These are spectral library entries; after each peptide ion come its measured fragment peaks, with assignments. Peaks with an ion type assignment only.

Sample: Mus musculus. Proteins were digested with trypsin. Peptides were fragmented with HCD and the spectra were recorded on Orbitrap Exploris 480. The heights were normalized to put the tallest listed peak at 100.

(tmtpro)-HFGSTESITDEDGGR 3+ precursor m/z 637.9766
120.082 76 F immonium
158.094 12 y1-NH3
175.120 16 y1
217.084 9 internal ES
221.642 20 b1++
289.164 75 y3
295.177 14 b2++
305.217 8 cleaved tag
323.688 53 b3++
358.199 32 b4-H2O++
367.204 18 b4++
404.192 18 y4
408.723 28 b5-H2O++
414.282 26 a1
417.728 8 b5++
442.277 100 b1
473.245 15 b6-H2O++
482.251 15 b6++
516.762 38 b7-H2O++
525.767 15 b7++
533.236 48 y5
589.347 16 b2
646.369 23 b3
648.263 33 y6
733.401 10 b4
749.312 92 y7
862.397 21 y8
949.430 46 y9
1032.514 7 b7-H2O
1060.461 7 y10-H2O
1078.473 14 y10
1323.575 7 y13
Confidence: high

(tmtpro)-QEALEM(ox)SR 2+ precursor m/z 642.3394
158.094 8 y1-NH3
175.120 19 y1
245.127 7 y2-NH3
262.153 9 y2
305.217 6 cleaved tag
345.190 14 y3-CH4SO
433.277 12 b1
534.325 5 a2
562.320 9 b2
610.339 100 parent-CH4SO++
633.359 18 b3
658.358 11 y6-CH4SO
718.449 4 a4
746.443 13 b4
787.401 5 y7-CH4SO
847.493 8 a5
875.487 10 b5
Confidence: high